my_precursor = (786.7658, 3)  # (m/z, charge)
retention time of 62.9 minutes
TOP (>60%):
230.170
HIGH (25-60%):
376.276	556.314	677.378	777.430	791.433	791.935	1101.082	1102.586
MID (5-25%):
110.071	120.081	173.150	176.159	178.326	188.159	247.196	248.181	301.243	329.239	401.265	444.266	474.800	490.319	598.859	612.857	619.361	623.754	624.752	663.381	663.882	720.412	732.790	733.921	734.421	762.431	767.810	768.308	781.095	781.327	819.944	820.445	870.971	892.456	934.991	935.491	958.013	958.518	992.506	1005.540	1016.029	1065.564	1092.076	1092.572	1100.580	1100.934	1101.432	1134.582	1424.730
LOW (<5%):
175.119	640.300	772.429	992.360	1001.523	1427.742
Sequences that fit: {"(tmt)-VDK(tmt)FM(diox)IELDGTENK(tmt)": "fairly high"}
Precursor mass error: -0.1 ppm
Explained intensity: 64%
Backbone bonds with an ion: 13 of 13
Fragment annotation: 120.081: imm(F), 230.170: whole tag, 301.243: a1, 329.239: b1, 376.276: y1, 401.265: b3²⁺, 444.266: b2, 474.800: b4²⁺, 490.319: y2, 556.314: b5²⁺, 612.857: b6²⁺, 619.361: y3, 677.378: b7²⁺, 720.412: y4, 733.921: b8²⁺, 734.421: b8²⁺+i, 777.430: y5, 781.095: prec-NH3³⁺, 791.433: b9²⁺, 791.935: b9²⁺+i, 819.944: b10²⁺, 820.445: b10²⁺+i, 892.456: y6, 934.991: b12²⁺, 935.491: b12²⁺+i, 958.013: y12²⁺, 958.518: y12²⁺+i, 1005.540: y7, 1134.582: y8

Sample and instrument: Organism(s): Mus musculus. Proteolysis: trypsin. Recorded on Orbitrap Fusion Lumos.